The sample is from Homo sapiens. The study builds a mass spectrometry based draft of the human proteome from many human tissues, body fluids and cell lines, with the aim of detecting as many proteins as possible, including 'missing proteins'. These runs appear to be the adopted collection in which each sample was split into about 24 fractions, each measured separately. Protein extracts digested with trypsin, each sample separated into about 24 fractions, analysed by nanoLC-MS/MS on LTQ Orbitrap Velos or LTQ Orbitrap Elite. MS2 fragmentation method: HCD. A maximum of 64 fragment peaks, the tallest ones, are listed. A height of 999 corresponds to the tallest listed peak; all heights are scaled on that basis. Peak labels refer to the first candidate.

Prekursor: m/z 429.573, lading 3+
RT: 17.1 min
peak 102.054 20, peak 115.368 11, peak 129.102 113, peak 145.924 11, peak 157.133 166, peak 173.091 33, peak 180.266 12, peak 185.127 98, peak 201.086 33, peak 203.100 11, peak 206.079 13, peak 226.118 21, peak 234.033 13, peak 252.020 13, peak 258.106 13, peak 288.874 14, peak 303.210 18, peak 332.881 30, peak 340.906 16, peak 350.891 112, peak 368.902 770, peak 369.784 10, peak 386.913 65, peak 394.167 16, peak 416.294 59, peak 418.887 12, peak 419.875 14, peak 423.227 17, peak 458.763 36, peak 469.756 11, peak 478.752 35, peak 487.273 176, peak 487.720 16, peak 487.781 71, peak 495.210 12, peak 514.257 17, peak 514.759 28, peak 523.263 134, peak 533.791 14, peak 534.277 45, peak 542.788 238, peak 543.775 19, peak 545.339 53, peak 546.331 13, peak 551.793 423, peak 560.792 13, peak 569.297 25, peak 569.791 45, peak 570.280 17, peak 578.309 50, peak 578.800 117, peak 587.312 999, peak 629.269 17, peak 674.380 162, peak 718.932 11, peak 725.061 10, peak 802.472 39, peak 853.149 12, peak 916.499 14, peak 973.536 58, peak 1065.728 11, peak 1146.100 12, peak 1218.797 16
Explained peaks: 303.210 y2, 416.294 y3, 545.339 y4, 674.380 y5, 802.472 y6, 458.763 y7^2, 973.536 y8, 487.273 y8^2, 551.793 y9^2, 587.312 y10^2, 185.127 b2, 129.102 y1-18, 478.752 y8-17^2, 542.788 y9-18^2, 578.309 y10-18^2, 578.800 y10-17^2, 157.133 a2, 173.091 internal AE-28, 201.086 internal AE, 258.106 internal AEG, 102.054 immonium E
Peptide: IAEGNKEELRK
Certainty: 99%
Modified residues: none; Molecular formula: C54H95N17O19; Monoisotopic mass: 1285.6990 Da; Observed mass: 1285.697 Da